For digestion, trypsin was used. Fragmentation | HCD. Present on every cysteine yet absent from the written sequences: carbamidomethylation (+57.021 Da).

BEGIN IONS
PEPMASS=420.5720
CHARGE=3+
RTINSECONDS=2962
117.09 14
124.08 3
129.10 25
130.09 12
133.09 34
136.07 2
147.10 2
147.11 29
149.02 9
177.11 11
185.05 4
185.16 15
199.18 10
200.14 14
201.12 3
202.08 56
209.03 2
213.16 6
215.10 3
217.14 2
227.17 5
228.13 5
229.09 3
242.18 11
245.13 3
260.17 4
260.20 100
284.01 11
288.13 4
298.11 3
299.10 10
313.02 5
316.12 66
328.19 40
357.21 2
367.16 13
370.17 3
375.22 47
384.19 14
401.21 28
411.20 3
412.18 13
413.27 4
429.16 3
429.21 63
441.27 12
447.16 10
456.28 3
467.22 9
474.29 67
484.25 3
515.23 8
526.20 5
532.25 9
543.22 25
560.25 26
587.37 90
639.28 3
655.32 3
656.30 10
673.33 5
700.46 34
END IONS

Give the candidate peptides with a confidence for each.
SNNIMILVDLK
Probability: 0.99

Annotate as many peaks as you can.
y(2) at 260.20, y(5) at 587.37, y(4) at 474.29, b(3) at 316.12, b(4) at 429.21, b(2) at 202.08, y(3) at 375.22, internal-LVD at 328.19, y(6) at 700.46, y(1) at 147.11, a(4) at 401.21, b(5) at 560.25, y(1)-H2O at 129.10, b(5)-NH3 at 543.22, internal-LV-CO at 185.16, internal-NI-CO at 200.14, b(4)-NH3 at 412.18, y(1)-NH3 at 130.09, internal-ILVD at 441.27, y(2)-H2O at 242.18, b(6)-NH3 at 656.30, b(3)-NH3 at 299.10, internal-IL-CO at 199.18, a(5) at 532.25, internal-LV at 213.16, internal-NI at 228.13, b(6) at 673.33, internal-IL at 227.17, a(3) at 288.13, b(2)-NH3 at 185.05, y(4)-H2O at 456.28, internal-NN at 229.09, b(6)-H2O at 655.32, internal-VD at 215.10, b(4)-H2O at 411.20, internal-IM at 245.13, b(3)-H2O at 298.11, internal-IM-CO at 217.14, y(3)-H2O at 357.21

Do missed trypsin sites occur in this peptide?
It has none.